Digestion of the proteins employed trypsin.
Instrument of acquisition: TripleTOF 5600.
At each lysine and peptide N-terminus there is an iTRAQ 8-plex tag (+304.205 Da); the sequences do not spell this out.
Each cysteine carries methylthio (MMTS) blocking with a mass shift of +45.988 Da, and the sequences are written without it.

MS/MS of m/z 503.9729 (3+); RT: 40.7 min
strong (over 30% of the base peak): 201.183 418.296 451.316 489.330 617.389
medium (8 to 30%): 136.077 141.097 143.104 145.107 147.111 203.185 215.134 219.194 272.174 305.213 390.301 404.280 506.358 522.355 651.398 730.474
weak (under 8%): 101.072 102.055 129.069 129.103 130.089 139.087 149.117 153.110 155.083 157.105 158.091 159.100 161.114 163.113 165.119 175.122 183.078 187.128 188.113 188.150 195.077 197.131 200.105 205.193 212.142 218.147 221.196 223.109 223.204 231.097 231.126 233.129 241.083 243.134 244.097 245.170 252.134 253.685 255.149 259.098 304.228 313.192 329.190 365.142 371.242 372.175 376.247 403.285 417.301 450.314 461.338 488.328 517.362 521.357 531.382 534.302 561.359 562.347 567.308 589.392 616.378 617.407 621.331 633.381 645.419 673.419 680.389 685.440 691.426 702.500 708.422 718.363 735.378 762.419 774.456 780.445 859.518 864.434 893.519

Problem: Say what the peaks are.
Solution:
mz,ion
101.072,imm(Q)
102.055,imm(E)
200.105,AQ internal
243.134,LE internal
305.213,cleaved tag
372.175,LEE internal
390.301,a1+
418.296,b1+
451.316,y1+
461.338,a2+
489.330,b2+
522.355,y2+
589.392,a3+
617.389,b3+
633.381,y3-H2O+
651.398,y3+
730.474,b4+
762.419,y4-H2O+
780.445,y4+
859.518,b5+
893.519,y5+

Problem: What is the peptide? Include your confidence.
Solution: LAQLEEAK
Confidence: 99%

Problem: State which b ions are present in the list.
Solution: b1, b2, b3, b4 and b5.

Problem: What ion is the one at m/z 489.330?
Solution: m/z 489.330 corresponds to b2+, i.e. the first 2 residues (LA), charge 1+.

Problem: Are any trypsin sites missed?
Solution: None.